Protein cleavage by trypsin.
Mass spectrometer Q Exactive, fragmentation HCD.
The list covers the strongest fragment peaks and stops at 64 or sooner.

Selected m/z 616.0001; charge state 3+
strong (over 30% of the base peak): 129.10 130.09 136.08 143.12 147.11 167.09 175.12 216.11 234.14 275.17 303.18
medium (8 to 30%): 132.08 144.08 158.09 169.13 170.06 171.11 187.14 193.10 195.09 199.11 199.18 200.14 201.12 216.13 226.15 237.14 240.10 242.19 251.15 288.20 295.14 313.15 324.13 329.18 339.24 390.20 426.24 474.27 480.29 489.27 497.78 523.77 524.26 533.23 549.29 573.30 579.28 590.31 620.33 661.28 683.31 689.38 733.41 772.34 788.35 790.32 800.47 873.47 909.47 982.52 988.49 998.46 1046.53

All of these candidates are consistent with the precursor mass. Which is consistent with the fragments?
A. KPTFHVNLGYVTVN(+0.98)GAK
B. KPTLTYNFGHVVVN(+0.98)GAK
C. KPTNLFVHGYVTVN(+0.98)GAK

KPTNLFVHGYVTVN(+0.98)GAK, option C.

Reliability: very high
Interpreted peaks:
129.10: y1-H2O
147.11: y1
136.08: imm Y
275.17: y3
130.09: y1-NH3
909.47: y9
1046.53: y10
313.15: internal PTN
390.20: y4
226.15: b2
590.31: y6
201.12: y2-NH3
474.27: internal NLFV
497.78: b9^2+
689.38: y7
523.77: y10^2+
489.27: y5
573.30: y11^2+
620.33: b11-NH3^2+
200.14: y2-H2O
426.24: internal PTNL
295.14: internal PTN-H2O
329.18: internal TNL